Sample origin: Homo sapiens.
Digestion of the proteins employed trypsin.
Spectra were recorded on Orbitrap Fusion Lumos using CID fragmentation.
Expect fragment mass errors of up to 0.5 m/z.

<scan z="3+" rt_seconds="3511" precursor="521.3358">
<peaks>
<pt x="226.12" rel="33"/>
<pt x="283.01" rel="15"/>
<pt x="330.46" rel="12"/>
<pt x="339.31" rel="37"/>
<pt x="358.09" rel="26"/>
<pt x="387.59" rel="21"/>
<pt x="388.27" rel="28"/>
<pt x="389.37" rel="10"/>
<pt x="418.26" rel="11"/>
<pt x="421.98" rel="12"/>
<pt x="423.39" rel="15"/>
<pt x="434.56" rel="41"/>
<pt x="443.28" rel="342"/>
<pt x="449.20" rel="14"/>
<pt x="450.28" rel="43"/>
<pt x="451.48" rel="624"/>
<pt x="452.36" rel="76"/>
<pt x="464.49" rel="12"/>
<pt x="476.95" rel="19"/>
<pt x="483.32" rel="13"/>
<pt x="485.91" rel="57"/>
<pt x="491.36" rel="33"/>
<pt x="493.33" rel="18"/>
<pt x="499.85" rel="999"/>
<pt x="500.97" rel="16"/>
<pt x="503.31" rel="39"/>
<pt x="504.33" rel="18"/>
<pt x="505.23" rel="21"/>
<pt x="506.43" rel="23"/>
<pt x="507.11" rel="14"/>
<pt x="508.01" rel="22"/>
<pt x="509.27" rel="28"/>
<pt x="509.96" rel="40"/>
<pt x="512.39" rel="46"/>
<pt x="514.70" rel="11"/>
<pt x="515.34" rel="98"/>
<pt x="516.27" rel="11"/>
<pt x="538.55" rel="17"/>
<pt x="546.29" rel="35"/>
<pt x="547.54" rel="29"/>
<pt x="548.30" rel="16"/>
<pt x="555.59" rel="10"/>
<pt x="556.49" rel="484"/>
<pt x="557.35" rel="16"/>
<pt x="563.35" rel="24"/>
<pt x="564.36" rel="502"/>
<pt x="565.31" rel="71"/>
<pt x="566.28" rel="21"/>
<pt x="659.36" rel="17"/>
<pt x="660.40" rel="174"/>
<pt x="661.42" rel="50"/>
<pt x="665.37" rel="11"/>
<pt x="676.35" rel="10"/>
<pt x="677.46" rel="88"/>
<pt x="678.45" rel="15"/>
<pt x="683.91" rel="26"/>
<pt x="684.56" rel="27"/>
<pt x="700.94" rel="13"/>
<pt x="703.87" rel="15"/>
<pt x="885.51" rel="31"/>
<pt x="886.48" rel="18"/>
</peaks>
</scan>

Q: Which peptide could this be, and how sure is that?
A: (+304.21)-IQNPQILK(+304.21)
Chance of being right: 99%

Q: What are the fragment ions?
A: y1++ 226.12 | y2+ 564.36 | y3+ 677.46 | y3++ 339.31 | b3+ 660.40 | b5+ 885.51 | b5++ 443.28 | b6++ 499.85 | b7++ 556.49 | y1+ or y5++ 451.48 | precursor-H2O+++ 515.34 | y2+ isotope 565.31 | b3+ isotope 661.42 | y3+ isotope 678.45 | b5+ isotope 886.48

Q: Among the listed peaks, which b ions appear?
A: b3, b5, b6 and b7.

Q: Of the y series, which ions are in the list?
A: y1, y2 and y3.

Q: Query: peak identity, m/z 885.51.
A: At m/z 885.51 the ion is b5+, which denotes the first 5 residues (IQNPQ), charge 1+.